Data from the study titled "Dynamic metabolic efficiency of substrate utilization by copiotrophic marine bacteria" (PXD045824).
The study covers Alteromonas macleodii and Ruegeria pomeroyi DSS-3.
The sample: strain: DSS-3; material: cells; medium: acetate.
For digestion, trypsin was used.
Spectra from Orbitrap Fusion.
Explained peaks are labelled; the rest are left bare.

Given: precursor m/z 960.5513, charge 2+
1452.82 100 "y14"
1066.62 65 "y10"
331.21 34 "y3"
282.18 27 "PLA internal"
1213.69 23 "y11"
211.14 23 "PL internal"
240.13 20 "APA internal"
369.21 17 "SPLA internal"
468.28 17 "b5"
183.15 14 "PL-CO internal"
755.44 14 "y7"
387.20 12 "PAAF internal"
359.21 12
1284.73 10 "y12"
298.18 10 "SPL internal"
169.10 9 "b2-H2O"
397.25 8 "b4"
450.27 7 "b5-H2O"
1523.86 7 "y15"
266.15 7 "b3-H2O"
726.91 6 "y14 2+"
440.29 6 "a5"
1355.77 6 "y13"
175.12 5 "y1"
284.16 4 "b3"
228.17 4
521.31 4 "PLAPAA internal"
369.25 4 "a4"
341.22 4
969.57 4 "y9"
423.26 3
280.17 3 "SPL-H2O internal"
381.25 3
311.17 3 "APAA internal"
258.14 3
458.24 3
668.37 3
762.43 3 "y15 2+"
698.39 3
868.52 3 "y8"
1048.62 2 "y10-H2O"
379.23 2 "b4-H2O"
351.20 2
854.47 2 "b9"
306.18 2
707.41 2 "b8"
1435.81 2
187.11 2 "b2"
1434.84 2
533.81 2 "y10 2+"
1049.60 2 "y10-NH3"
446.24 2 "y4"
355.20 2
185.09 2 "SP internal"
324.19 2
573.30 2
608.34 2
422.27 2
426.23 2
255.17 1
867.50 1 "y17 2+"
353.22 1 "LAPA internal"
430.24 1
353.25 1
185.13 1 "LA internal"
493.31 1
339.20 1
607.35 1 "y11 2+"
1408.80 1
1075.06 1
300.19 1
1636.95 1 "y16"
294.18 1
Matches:
* VSPLAPAAFPTLPVIDGVR: 99%
Elemental formula: C90H146N22O24
Theoretical neutral mass: 1919.0880 Da
Bonds covered: 14 of 18
From protein: Arginine biosynthesis bifunctional protein ArgJ (argJ, Q5LWL6)
Measured neutral mass: 1919.088 Da